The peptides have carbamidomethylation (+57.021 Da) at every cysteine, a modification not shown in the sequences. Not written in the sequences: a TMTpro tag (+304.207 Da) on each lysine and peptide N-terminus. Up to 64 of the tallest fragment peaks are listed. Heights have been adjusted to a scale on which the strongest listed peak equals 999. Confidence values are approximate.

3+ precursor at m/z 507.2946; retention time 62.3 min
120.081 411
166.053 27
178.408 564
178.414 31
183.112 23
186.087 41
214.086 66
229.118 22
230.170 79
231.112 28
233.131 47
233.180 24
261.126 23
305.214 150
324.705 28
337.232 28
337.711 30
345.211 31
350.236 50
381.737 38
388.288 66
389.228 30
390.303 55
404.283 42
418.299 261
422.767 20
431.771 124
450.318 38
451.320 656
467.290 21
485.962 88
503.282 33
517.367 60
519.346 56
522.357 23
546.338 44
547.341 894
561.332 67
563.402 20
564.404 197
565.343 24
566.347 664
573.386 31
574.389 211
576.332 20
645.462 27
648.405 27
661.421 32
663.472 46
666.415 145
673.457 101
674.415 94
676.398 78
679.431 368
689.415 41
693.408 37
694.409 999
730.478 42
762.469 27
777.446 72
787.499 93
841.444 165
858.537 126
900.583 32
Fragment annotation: imm(F) 120.081 | int. LD 229.118 | int. M(+15.99)L-28 233.131 | int. M(+15.99)L 261.126 | intact tag 305.214 | a1 390.303 | b1 418.299 | y1 451.320 | precursor-64^3 485.962 | a2 519.346 | b2 547.341 | y2 566.347 | y3-18 661.421 | a3 666.415 | b3-18 676.398 | y3 679.431 | b3 694.409 | y4-64 762.469 | b4-64 777.446 | b4 841.444
Likeliest peptide: LEFM(+15.99)LDK, very strong, 99%
Monoisotopic mass: 1518.8613 Da | Error: +0.4 ppm | Matched intensity: 65% | Bonds covered: 6 of 6 | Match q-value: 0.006 | Source protein: PDZ domain-containing protein 8 (PDZD8, Q8NEN9) | Protein positions: 1036-1042 | Precursor neutral mass: 1518.862 Da

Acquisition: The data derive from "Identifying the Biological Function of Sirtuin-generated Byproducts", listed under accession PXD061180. Biological source: Homo sapiens. Conditions of this sample: strain: HCT116; material: cell lysate; extract: soluble fraction after 48-58 °C heat gradient; multiplexed treatments: water control, O-acetyl-ADP-ribose, ADP-ribose, nicotinamide, NAD, AMP (1 mM each). Digested with trypsin. These are HCD spectra acquired on Orbitrap Fusion Lumos.